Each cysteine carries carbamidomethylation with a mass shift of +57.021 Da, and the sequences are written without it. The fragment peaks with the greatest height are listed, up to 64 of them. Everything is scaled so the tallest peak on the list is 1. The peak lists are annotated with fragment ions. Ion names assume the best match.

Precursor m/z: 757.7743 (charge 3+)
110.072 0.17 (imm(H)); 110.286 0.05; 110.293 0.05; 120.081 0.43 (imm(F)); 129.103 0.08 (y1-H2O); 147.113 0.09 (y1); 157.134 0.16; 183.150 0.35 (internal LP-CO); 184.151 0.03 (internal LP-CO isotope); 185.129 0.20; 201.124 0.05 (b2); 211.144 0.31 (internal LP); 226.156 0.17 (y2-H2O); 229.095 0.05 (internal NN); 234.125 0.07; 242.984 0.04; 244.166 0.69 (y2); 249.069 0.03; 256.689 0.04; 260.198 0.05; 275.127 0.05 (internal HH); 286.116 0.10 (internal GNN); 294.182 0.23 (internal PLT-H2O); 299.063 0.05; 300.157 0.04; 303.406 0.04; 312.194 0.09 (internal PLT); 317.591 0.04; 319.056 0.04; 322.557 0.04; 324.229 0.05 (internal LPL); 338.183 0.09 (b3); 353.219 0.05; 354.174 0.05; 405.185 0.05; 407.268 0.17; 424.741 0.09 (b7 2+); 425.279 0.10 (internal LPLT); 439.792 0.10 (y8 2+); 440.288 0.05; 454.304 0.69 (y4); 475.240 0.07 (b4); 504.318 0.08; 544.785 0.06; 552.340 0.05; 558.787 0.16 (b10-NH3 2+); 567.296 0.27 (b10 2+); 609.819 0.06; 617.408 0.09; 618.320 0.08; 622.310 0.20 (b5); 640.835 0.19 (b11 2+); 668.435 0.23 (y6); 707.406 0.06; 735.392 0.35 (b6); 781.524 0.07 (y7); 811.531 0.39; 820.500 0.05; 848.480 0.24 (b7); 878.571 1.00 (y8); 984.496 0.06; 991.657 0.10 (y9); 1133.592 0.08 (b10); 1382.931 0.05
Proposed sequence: SLHHFLIGNNFLPLTIPIPK (0.99)
Mass error: +3.1 ppm | Intensity explained: 75% | Backbone bonds with an ion: 14 of 19 | Protein's organism: Homo sapiens | Measured neutral mass: 2270.301 Da | Order taken from the database: S1-L2, G8-N10, T15-I16, P17-I18

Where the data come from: The sample material stems from Homo sapiens. Protease used: trypsin. Spectra were acquired by HCD fragmentation.